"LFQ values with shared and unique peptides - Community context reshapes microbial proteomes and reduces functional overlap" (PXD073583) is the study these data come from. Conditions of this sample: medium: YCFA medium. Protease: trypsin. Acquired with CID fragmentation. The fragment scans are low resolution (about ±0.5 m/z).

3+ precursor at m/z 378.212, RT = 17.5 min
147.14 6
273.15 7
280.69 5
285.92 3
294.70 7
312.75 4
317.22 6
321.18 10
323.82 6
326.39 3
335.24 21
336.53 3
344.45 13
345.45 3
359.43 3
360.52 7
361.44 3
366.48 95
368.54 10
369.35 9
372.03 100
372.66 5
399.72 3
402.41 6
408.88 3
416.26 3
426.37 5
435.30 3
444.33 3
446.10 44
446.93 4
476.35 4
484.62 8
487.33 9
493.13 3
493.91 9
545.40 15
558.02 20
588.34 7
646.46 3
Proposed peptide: KATDATVEAVK
Probability: 99%
Modified residues: none
Matched intensity: 33%
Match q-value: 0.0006
Protein's organism: Butyrivibrio fibrisolvens
Order not fixed by the main ion series: K1-D4
Labelled peaks: y1 147.14 | y3 317.22 | y4 446.10 | y5 545.40 | y6 646.46 | y6++ 323.82 | y7++ 359.43 | b4 416.26 | b5 487.33 | b6 588.34 | b6++ 294.70 | b7++ 344.45 | b9++ 444.33 | b7-H2O++ 335.24 | b10++ or y10-H2O++ 493.91 | y4 isotope 446.93